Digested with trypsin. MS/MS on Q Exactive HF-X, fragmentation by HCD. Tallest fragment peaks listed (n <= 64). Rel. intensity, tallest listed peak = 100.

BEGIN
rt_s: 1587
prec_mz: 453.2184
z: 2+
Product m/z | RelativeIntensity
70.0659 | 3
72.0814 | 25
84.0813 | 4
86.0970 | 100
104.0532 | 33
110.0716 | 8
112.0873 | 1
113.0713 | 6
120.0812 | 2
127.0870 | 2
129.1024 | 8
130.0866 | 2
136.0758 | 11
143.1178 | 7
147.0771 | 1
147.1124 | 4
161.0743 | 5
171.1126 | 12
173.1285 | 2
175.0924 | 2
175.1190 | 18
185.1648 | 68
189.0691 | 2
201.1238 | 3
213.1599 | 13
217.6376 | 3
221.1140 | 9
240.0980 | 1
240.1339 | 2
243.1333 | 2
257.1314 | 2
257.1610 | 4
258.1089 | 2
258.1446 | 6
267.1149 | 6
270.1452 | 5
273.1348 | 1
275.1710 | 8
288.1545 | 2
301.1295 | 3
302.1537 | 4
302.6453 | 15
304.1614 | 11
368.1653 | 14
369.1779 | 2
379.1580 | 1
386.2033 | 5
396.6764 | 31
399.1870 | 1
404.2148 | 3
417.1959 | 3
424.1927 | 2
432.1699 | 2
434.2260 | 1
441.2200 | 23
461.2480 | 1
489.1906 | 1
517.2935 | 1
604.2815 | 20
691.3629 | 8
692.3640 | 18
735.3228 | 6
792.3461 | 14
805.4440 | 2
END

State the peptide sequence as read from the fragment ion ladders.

Precursor at m/z 453.2184 and 2+, hence neutral mass 904.422 Da.

y series from the C-terminal end, starting value H2O + H+ (19.018):
y1 175.1190: +156.1012 = R
y2 304.1614: +129.0424 = E
y3 441.2200: +137.0586 = H
y4 604.2815: +163.0615 = Y
y5 735.3228: +131.0413 = M
y6 792.3461: +57.0233 = G
MH+ exceeds the last y ion by 113.08, corresponding to L/I

b ladder, starting at 1.007 for a proton, read from the N-terminus:
b2 171.1126: +170.1053 = a gap that fits A + V, or G + L/I (order open)
b3 302.1537: +131.0411 = M

Peptide match LGMYHER; calc. mass 904.423 Da. The ladders do not distinguish L from I.

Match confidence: 99%
Ions assigned: imm(L/I) (86.10), imm(M) (104.05), imm(H) (110.07), imm(R-NH3) (112.09), imm(Y) (136.08), a2 (143.12), int(GM-CO) (161.07), b2 (171.11), y1 (175.12), int(GM) (189.07), int(YH-CO) (273.13), int(YH) (301.13), b3 (302.15), y4++ (302.65), y2 (304.16), y5++ (368.17), y6++ (396.68), y3-NH3 (424.19), int(MYH) (432.17), y3 (441.22), int(GMYH) (489.19), y4 (604.28), y5 (735.32), y6 (792.35)